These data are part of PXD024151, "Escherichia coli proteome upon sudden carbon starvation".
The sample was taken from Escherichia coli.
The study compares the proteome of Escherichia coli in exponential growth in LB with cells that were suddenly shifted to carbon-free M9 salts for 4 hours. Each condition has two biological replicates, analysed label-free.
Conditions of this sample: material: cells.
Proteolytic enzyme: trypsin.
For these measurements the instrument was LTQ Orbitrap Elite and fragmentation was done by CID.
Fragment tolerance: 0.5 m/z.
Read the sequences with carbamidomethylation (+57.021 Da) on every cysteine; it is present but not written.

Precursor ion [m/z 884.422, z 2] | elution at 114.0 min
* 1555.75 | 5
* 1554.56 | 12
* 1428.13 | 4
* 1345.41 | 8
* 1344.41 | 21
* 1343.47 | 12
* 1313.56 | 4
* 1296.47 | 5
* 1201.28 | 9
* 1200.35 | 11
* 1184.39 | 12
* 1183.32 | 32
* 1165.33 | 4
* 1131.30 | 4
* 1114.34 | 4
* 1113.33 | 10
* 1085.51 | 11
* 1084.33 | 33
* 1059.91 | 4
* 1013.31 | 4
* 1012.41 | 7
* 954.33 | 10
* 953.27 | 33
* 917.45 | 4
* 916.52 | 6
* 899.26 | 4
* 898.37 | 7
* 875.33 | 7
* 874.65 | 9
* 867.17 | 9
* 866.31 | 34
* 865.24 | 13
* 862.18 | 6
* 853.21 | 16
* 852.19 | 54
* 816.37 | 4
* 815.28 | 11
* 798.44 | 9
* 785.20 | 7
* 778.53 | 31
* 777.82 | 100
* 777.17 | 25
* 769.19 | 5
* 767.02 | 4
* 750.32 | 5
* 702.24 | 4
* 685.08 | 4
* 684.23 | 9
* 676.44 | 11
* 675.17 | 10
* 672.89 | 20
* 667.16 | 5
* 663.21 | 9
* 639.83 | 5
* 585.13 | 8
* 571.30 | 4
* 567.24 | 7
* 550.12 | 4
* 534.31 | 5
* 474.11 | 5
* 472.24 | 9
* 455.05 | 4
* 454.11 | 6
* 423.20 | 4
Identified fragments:
454.11	b4-H2O
472.24	b4
567.24	b5-H2O
585.13	b5
667.16	b6-NH3
684.23	b6
685.08	b6 isotope
815.28	b7
816.37	b7 isotope
852.19	y7
853.21	y7 isotope
875.33	parent-H2O++
898.37	b8-H2O
953.27	y8
954.33	y8 isotope
1084.33	y9
1085.51	y9 isotope
1165.33	y10-H2O
1183.32	y10
1184.39	y10 isotope
1296.47	y11
Proposed sequence: LNDEIVMTPEMNFSK
Confidence in the match: fairly high, 90%
Next best: n/a
Elemental formula: C76H122N18O26S2
Calculated mass: 1766.8219 Da
Matched intensity: 38%
Backbone bonds with an ion: 5 of 14
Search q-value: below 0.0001
Observed mass: 1766.829 Da